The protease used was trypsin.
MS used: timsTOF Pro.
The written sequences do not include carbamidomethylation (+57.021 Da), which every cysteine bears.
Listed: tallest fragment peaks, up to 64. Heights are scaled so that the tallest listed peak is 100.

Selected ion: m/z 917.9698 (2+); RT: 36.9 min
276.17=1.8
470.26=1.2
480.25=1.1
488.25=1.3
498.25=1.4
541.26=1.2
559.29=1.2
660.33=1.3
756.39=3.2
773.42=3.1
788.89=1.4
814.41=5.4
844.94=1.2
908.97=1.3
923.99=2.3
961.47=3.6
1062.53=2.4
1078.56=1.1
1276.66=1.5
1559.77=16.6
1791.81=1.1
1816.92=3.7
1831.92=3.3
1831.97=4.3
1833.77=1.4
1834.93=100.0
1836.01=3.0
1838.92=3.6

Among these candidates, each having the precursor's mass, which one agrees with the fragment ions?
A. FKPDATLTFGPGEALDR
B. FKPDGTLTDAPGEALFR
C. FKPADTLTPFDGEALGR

Candidate A. Totals of matched b and y ions: 11 for A, 3 for B and 8 for C.

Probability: 99%
Interpreted peaks:
- 1834.93: precursor
- 1559.77: y15
- 814.41: y8
- 961.47: y9
- 756.39: b7-NH3
- 773.42: b7
- 1062.53: y10
- 276.17: b2
- 1276.66: y12
- 498.25: internal-PDATL
- 908.97: precursor-H2O++
- 660.33: b6
- 488.25: b4
- 559.29: b5
- 1078.56: b10